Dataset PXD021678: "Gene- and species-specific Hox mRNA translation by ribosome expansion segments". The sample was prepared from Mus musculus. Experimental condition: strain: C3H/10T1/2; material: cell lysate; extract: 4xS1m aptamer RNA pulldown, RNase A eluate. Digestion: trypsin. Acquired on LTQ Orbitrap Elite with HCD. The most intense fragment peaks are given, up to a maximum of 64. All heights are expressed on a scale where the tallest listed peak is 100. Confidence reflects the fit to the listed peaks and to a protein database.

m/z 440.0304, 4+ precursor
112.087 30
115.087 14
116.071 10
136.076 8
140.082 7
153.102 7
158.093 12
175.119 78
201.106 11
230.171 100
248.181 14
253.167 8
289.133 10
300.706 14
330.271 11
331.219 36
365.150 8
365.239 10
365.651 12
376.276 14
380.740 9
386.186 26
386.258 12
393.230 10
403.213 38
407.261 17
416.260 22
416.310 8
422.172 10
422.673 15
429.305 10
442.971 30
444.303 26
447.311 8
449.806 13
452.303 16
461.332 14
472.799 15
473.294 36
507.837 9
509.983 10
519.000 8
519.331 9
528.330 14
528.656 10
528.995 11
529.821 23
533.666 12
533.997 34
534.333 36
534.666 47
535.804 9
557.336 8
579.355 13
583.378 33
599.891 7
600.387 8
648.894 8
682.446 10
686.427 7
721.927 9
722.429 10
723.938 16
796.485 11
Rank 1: (tmt)-TIRVNLAK(tmt)PMR
Probability correct: 0.99
PTMs: a TMT 6/10/11-plex tag on the N-terminus and a TMT 6/10/11-plex tag on K8
Molecular formula: C72[13C]8H143N21[15N]2O18S
Theoretical neutral mass: 1756.0911 Da
Precursor mass error: +0.8 ppm
Bonds covered: 9 of 10
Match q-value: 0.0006
Source protein: Peptidyl-prolyl cis-trans isomerase E (Ppie, Q9QZH3)
Protein positions: 76-86
Species: Mus musculus
Observed mass: 1756.092 Da
Order not fixed by the main ion series: P9-M10
Ions assigned: 112.087 -> R-NH3 immonium, 158.093 -> y1-NH3, 175.119 -> y1, 230.171 -> whole tag, 289.133 -> y2-NH3, 300.706 -> b3++, 331.219 -> b1, 380.740 -> y4++, 386.186 -> y3-NH3, 403.213 -> y3, 407.261 -> b5++, 416.260 -> y5++, 416.310 -> a2, 444.303 -> b2, 452.303 -> b8+++, 472.799 -> y6++, 528.330 -> b10+++, 529.821 -> y7++, 579.355 -> y8++, 583.378 -> b3-NH3, 648.894 -> y9-NH3++, 682.446 -> b4-NH3, 796.485 -> b5-NH3